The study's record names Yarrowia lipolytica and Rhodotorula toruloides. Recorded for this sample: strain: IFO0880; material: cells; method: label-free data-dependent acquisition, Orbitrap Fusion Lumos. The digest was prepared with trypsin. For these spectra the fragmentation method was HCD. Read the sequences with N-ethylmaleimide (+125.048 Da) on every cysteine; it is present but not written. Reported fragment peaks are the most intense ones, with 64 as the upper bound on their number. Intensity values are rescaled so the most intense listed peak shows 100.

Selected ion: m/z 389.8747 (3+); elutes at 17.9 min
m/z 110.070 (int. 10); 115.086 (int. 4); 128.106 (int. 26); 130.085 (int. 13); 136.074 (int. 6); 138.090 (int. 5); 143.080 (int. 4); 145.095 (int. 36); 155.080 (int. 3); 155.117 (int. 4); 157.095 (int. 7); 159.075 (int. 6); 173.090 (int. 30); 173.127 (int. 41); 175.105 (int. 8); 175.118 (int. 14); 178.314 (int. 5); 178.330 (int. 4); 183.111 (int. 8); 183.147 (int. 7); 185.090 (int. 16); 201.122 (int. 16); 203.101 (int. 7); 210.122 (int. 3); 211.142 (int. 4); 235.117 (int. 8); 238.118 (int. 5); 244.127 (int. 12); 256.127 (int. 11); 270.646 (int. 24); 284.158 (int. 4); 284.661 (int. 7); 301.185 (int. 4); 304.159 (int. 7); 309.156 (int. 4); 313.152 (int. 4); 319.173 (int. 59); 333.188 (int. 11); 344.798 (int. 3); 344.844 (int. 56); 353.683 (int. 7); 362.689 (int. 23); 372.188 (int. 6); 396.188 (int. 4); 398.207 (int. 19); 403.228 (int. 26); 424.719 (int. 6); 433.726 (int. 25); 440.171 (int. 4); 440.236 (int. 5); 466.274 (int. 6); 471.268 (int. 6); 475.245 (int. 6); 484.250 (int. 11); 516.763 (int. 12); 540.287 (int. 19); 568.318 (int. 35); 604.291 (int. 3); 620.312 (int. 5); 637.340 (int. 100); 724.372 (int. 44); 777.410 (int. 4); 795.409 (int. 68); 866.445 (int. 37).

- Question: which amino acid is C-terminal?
  Arginine, symbol R.

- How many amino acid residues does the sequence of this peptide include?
  The peptide is 11 residues long.

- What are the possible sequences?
  1) VTTAASPHVER (99%)

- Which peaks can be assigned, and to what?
  H immonium (110.070); int AA-CO (115.086); int AA (143.080); int TA-CO (145.095); int TA-H2O (155.080); int SP-CO (157.095); int AS (159.075); int TA (173.090); a2 (173.127); y1 (175.118); b2-H2O (183.111); int SP (185.090); b2 (201.122); int TT (203.101); int PH (235.117); int ASP-H2O (238.118); int TAA (244.127); int ASP (256.127); y4++ (270.646); b3-H2O (284.158); y2 (304.159); y5++ (319.173); y6-H2O++ (353.683); y6++ (362.689); y7++ (398.207); y3 (403.228); y8-H2O++ (424.719); y8++ (433.726); y9-H2O++ (475.245); y9++ (484.250); y4 (540.287); y5-NH3 (620.312); y5 (637.340); y6 (724.372); y7 (795.409); y8 (866.445)

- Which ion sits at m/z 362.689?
  At m/z 362.689: y6++, corresponding to the last 6 residues (SPHVER), charge 2+.